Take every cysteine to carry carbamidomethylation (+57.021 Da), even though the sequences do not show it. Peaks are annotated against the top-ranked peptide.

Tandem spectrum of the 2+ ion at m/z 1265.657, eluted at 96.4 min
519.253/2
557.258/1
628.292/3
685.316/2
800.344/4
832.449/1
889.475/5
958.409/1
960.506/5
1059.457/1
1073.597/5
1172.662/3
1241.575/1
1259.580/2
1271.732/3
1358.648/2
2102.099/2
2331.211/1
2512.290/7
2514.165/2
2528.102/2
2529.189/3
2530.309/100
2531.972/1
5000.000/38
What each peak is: 519.253: y5 | 832.449: y8 | 889.475: y9 | 960.506: y10 | 1073.597: y11 | 1172.662: y12 | 1271.732: y13 | 2331.211: y24 | 557.258: b5 | 628.292: b6 | 685.316: b7 | 800.344: b8 | 958.409: b10 | 1059.457: b11 | 1259.580: b13 | 1358.648: b14 | 1241.575: b13-H2O | 2530.309: precursor
First choice: AQDIEAGDGTTTVVVLAGSLLDAASR (about even, 50%) / AQDIEAGDGTTTVVVIAGSLLDAASR (about even, 50%)
The sequence fits with Ile and with Leu.
Precursor neutral mass: 2529.299 Da

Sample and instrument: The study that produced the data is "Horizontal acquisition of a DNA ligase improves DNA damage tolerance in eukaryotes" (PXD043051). The sample was obtained from Adineta vaga. Experimental condition: material: whole animal soluble protein extract. Proteolysis was carried out with trypsin. MS instrument: timsTOF Pro.